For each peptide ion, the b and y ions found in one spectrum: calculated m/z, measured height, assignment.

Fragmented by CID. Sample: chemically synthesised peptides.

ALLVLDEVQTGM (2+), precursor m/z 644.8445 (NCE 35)
[185.128] 1 (b2+);
[207.080] 3 (y2+);
[298.213] 10 (b3+);
[308.127] 11 (y3+);
[397.281] 16 (b4+);
[436.186] 23 (y4+);
[510.365] 36 (b5+);
[535.254] 19 (y5+);
[625.392] 21 (b6+);
[664.297] 14 (y6+);
[754.435] 22 (b7+);
[779.324] 100 (y7+);
[853.503] 31 (b8+);
[892.408] 21 (y8+);
[981.562] 26 (b9+);
[991.477] 10 (y9+);
[1082.609] 12 (b10+);
[1104.561] 1 (y10+);
[1139.631] 10 (b11+)

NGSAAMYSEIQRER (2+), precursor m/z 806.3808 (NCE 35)
[259.104] 3 (b3+);
[304.162] 18 (y2+);
[330.141] 5 (b4+);
[401.178] 13 (b5+);
[459.244] 10 (y7++);
[460.263] 14 (y3+);
[532.218] 17 (b6+);
[540.775] 29 (y8++);
[588.321] 19 (y4+);
[606.296] 25 (y9++);
[641.814] 53 (y10++);
[677.333] 54 (y11++);
[695.282] 13 (b7+);
[701.405] 72 (y5+);
[719.325] 16 (b13++);
[720.849] 39 (y12++);
[749.359] 48 (y13++);
[782.314] 21 (b8+);
[830.448] 6 (y6+);
[911.356] 12 (b9+);
[917.480] 22 (y7+);
[1080.543] 17 (y8+);
[1152.499] 17 (b11+);
[1211.584] 10 (y9+);
[1282.621] 5 (y10+);
[1308.600] 22 (b12+);
[1353.658] 6 (y11+);
[1437.643] 100 (b13+);
[1440.690] 2 (y12+)

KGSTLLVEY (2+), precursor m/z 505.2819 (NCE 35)
[182.081] 37 (y1+);
[186.124] 1 (b2+);
[187.605] 1 (b4++);
[244.147] 1 (b5++);
[273.156] 1 (b3+);
[300.689] 1 (b6++);
[311.124] 29 (y2+);
[350.224] 4 (b7++);
[374.203] 1 (b4+);
[410.192] 13 (y3+);
[414.745] 17 (b8++);
[487.287] 12 (b5+);
[523.276] 5 (y4+);
[600.372] 23 (b6+);
[636.360] 1 (y5+);
[699.440] 88 (b7+);
[737.408] 1 (y6+);
[824.440] 1 (y7+);
[828.483] 100 (b8+);
[881.461] 1 (y8+)

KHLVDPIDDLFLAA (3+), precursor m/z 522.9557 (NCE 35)
[161.092] 7 (y2+);
[190.126] 1 (b3++);
[266.161] 1 (b2+);
[274.176] 2 (y3+);
[297.174] 2 (b5++);
[345.700] 1 (b6++);
[379.245] 1 (b3+);
[402.242] 2 (b7++);
[421.245] 1 (y4+);
[459.756] 4 (b8++);
[517.269] 1 (b9++);
[534.329] 1 (y5+);
[573.811] 5 (b10++);
[593.341] 1 (b5+);
[647.346] 34 (b11++);
[649.356] 1 (y6+);
[690.393] 4 (b6+);
[703.888] 4 (b12++);
[739.406] 100 (b13++);
[764.383] 1 (y7+);
[803.477] 1 (b7+);
[918.504] 1 (b8+);
[974.519] 1 (y9+);
[1033.531] 1 (b9+);
[1089.546] 1 (y10+);
[1146.615] 1 (b10+);
[1293.684] 1 (b11+)

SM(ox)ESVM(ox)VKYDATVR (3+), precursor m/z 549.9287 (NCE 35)
[175.119] 1 (y1+);
[188.121] 1 (y3++);
[235.075] 7 (b2+);
[274.187] 1 (y2+);
[281.153] 1 (y5++);
[362.685] 1 (y6++);
[364.117] 3 (b3+);
[375.235] 2 (y3+);
[426.732] 4 (y7++);
[446.272] 4 (y4+);
[451.149] 2 (b4+);
[462.712] 1 (b8++);
[476.267] 2 (y8++);
[544.244] 12 (b9++);
[550.218] 1 (b5+);
[561.299] 2 (y5+);
[599.318] 8 (y10++);
[601.757] 2 (b10++);
[642.834] 24 (y11++);
[697.253] 1 (b6+);
[707.356] 100 (y12++);
[724.362] 5 (y6+);
[737.334] 1 (b13++);
[780.873] 1 (y13++);
[796.322] 2 (b7+);
[852.457] 1 (y7+);
[924.417] 1 (b8+);
[951.526] 1 (y8+);
[1098.561] 1 (y9+);
[1202.507] 1 (b10+)

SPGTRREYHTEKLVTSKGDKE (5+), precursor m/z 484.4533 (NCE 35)
[148.060] 12 (y1+);
[185.092] 10 (b2+);
[192.771] 1 (y5+++);
[196.095] 1 (y3++);
[224.606] 3 (y4++);
[242.114] 1 (b3+);
[255.464] 1 (y7+++);
[262.140] 1 (b7+++);
[276.155] 12 (y2+);
[288.487] 4 (y8+++);
[288.653] 4 (y5++);
[316.495] 2 (b8+++);
[326.182] 3 (y9+++);
[328.185] 4 (b6++);
[332.169] 10 (y6++);
[343.161] 3 (b4+);
[362.181] 11 (b9+++);
[368.880] 11 (y10+++);
[382.693] 23 (y7++);
[391.182] 6 (y3+);
[392.707] 25 (b7++);
[395.863] 11 (b10+++);
[411.894] 10 (y11+++);
[432.227] 14 (y8++);
[445.577] 74 (y12+++);
[448.204] 100 (y4+);
[474.238] 70 (b8++);
[491.263] 3 (y13+++);
[499.262] 9 (b5+);
[542.768] 79 (b9++);
[552.817] 70 (y10++);
[576.299] 36 (y5+);
[585.976] 20 (b15+++);
[588.632] 20 (y15+++);
[593.292] 16 (b10++);
[617.338] 29 (y11++);
[640.666] 3 (y16+++);
[655.363] 2 (b6+);
[657.685] 74 (b17+++);
[657.813] 74 (b11++);
[663.331] 12 (y6+);
[676.692] 5 (b18+++);
[715.035] 26 (b19+++);
[721.860] 30 (b12++);
[726.382] 2 (y18+++);
[736.391] 2 (y13++);
[745.389] 1 (y19+++);
[757.733] 1 (b20+++);
[764.378] 17 (y7+);
[777.740] 2 (y20+++);
[778.402] 10 (b13++);
[827.937] 3 (b14++);
[863.447] 8 (y8+);
[878.460] 1 (b15++);
[947.469] 1 (b8+);
[960.495] 1 (y16++);
[976.531] 2 (y9+);
[1038.545] 1 (y17++);
[1104.626] 1 (y10+)

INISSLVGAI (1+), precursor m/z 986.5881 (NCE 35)
[341.218] 2 (b3+);
[359.229] 1 (y4+);
[428.250] 2 (b4+);
[472.313] 3 (y5+);
[515.282] 5 (b5+);
[559.345] 7 (y6+);
[628.366] 18 (b6+);
[646.377] 4 (y7+);
[727.435] 72 (b7+);
[759.461] 3 (y8+);
[784.456] 29 (b8+);
[855.493] 100 (b9+);
[873.504] 2 (y9+)

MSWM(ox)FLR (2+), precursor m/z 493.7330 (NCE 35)
[175.119] 14 (y1+);
[219.080] 20 (b2+);
[288.203] 13 (y2+);
[291.657] 1 (y4++);
[384.697] 100 (y5++);
[405.159] 5 (b3+);
[428.213] 23 (y6++);
[435.271] 36 (y3+);
[552.195] 14 (b4+);
[582.307] 35 (y4+);
[699.263] 6 (b5+);
[768.386] 85 (y5+);
[812.347] 14 (b6+);
[855.418] 68 (y6+)